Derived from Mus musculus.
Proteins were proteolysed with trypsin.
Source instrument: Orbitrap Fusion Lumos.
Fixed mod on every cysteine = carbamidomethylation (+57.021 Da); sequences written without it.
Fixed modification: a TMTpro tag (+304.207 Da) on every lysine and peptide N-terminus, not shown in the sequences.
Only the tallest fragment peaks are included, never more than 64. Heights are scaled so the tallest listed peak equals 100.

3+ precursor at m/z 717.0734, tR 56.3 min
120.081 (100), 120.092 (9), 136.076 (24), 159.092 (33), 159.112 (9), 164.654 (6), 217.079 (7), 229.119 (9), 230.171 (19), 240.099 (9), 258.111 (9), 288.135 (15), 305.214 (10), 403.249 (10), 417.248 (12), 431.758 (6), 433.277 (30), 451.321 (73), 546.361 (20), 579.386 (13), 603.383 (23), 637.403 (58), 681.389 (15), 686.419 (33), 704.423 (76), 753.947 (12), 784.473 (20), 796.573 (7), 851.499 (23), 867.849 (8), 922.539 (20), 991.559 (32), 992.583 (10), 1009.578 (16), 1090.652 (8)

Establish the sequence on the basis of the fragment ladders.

The neutral mass calculated from the precursor m/z 717.0734 and charge 3+ is 2148.198 Da.

Starting from water plus a proton (19.018), the y series reads from the C-terminus:
y1 451.321: +432.303 = K(+304.21)
y2 637.403: +186.082 = W
y3 784.473: +147.070 = F
From the last y ion to the intact peptide (MH+): 1364.73 = unidentified residues

b ladder, read from the N-terminal end, beginning with a proton (1.007):
b1 433.277: +432.270 = Q with the terminal +304.21
b2 546.361: +113.084 = L/I
b3 603.383: +57.022 = G
b5 851.499: +248.116 = a gap, perhaps F + T
b6 922.539: +71.040 = A
b7 1009.578: +87.039 = S

Given the precursor mass, the b ion at 1009.578 and the y ion at 784.473 break bonds that are 356.16 apart: unidentified residues

So far the sequence reads QLG<gap 248.116>AS<gap 356.16>FWK, with masses in place of the unread parts. Leu and Ile weigh the same, so both are written L.

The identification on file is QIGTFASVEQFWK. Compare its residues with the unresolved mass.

248.116: TF, 248.116 by calculation
356.16: VEQ, 356.170 by calculation
Whole peptide: calculated 2148.186 Da, measured 2148.198.

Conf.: high
Fragment annotation: 451.321 y1+, 637.403 y2+, 784.473 y3+, 433.277 b1+, 546.361 b2+, 603.383 b3+, 851.499 b5+, 922.539 b6+, 1009.578 b7+, 686.419 b4-H2O+, 991.559 b7-H2O+, 229.119 VE internal, 240.099 EQ-H2O internal, 258.111 EQ internal, 120.081 imm. F, 159.092 imm. W, 305.214 cleaved tag